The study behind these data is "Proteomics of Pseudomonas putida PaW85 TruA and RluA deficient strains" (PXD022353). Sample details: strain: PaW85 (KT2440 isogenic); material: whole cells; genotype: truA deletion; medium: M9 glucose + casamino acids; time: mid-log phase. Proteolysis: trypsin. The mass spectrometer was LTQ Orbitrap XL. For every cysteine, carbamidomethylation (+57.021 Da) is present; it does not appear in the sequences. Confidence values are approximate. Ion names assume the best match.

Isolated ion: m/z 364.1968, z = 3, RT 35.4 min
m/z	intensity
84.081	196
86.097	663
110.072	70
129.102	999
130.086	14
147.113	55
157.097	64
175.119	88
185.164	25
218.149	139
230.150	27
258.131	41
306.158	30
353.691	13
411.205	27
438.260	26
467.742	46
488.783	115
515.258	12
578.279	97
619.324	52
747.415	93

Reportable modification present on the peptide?
None to report.

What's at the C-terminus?
Lysine (K).

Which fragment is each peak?
147.11 -> y1 +K, 218.15 -> y2 +A, 578.28 -> y6, 353.69 -> y7^2 +K, 411.21 -> y8^2 +D, 467.74 -> y9^2 +L, 157.10 -> b2 +GV, 130.09 -> y1-NH3, 129.10 -> a2, 84.08 -> immonium K-NH3, 86.10 -> immonium L/I

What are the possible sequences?
GVLDKSSADAK
ID confidence: high
Also possible: none close

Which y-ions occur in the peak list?
y1, y2, y6, y7, y8 and y9.

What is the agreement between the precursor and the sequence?
Using the theoretical m/z of 364.1961, one obtains an error of +1.8 ppm.